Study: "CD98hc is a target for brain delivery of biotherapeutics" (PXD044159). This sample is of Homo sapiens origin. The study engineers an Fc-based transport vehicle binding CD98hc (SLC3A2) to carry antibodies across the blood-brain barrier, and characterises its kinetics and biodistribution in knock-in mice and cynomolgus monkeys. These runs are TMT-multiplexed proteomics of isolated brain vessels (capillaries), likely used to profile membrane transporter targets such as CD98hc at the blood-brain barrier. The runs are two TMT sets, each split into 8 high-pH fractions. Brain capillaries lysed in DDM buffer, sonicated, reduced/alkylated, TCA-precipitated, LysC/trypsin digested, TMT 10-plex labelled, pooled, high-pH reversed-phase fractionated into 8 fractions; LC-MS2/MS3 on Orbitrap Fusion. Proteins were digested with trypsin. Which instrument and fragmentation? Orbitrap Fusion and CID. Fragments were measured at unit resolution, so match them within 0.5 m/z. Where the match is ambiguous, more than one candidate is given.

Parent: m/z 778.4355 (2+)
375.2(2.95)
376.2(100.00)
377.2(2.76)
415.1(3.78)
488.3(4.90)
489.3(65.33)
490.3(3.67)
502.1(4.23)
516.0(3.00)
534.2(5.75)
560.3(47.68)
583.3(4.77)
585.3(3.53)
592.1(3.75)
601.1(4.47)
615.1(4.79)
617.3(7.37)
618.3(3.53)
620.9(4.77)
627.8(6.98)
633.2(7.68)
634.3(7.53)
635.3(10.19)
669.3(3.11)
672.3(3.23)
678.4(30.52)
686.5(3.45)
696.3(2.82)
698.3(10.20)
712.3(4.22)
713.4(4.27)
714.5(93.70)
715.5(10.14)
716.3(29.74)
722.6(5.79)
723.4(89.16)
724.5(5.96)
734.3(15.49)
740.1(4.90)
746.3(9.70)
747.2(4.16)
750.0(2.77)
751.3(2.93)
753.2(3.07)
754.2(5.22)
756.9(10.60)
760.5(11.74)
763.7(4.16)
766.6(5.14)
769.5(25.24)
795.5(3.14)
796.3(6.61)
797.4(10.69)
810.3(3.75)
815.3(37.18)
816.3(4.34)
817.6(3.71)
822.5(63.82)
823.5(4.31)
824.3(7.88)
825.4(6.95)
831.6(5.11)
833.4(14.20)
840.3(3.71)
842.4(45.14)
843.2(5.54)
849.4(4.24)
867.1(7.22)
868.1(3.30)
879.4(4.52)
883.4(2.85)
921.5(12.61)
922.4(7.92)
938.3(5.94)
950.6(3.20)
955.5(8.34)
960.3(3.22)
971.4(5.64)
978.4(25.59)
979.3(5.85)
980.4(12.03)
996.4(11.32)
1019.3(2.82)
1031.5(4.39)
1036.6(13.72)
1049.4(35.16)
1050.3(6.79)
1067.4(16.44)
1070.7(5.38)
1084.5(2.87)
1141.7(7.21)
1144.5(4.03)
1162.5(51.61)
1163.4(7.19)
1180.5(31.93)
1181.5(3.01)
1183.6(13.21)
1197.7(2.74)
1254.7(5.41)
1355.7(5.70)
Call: WEVADLQPQLK(+229.16) (secure)
Modifications: a TMT 6/10/11-plex tag on K11
Chemical formula: C69[13C]4H115N16[15N]O20
Theoretical neutral mass: 1554.8609 Da
Precursor mass error: -2.8 ppm
Share of listed intensity explained: 43%
Backbone bonds with an ion: 6 of 10
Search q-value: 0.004
Protein: Cytochrome b-c1 complex subunit 2, mitochondrial (UQCRC2, P22695)
Residues: 149-159
Observed mass: 1554.856 Da
Order taken from the database: W1-V3, L6-Q7, P8-Q9
Peak annotations: {"y1": 376.2, "y4": 714.5, "y2": 489.3, "b10-H2O": 1162.5, "b7 or y5": 842.4, "b9-H2O": 1049.4, "b10": 1180.5, "precursor-H2O++": 769.5, "b9": 1067.4, "b8-H2O": 921.5, "y4 13C": 715.5, "y6": 955.5, "b7-H2O": 824.3, "y8": 1141.7, "b10-H2O 13C": 1163.4, "b9-H2O 13C": 1050.3, "y7": 1070.7, "b5-H2O": 583.3, "b3": 415.1, "y2 13C": 490.3, "b10 13C": 1181.5, "y1 13C": 377.2}